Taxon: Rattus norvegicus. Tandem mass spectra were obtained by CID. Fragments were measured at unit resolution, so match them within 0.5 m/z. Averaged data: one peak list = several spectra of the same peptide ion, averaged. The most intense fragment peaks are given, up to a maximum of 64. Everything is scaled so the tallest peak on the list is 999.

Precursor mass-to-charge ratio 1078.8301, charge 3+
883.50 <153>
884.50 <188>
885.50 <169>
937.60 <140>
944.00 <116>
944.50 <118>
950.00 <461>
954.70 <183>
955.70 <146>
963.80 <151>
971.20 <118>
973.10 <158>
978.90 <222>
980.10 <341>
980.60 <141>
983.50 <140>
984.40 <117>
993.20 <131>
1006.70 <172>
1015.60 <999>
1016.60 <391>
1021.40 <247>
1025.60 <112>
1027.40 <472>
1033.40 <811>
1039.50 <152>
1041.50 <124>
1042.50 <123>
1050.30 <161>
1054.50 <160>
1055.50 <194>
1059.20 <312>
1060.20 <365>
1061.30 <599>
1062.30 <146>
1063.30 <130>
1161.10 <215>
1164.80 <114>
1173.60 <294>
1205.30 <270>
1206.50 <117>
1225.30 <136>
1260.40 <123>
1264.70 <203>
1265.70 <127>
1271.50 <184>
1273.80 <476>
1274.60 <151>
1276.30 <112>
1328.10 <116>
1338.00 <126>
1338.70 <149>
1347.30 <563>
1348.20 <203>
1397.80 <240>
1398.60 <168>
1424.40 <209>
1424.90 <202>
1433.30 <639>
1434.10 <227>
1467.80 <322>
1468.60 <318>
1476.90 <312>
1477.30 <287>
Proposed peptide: AVANC[Carbamidomethyl]QAAQGQYVHTGSSGAASTQSLFTASYT
Conf.: fairly high, 90%
Modifications: carbamidomethylation on C5
Monoisotopic mass: 3233.4684 Da
Matched intensity: 31%
Source protein: Fructose-bisphosphate aldolase B (Aldob, P00884)
Protein positions: 332-363
Taxon: Rattus norvegicus
Order not shown by the fragments: A1-A8, G10-V13, H14-G19, T23-Q24, S25-L26, Y31-T32
Fragment ions: b21^2 1015.60 | b29^2 1433.30 | b27^2 1347.30 | b26^2 1273.80 | b20^2 980.10 | b22^2 1059.20 | b30^2 1476.90 | b24^2 1173.60 | b28^2 1397.80 | y23^2 1161.10 | y19^2 937.60 | y24^2 1225.30 | b19^2 944.50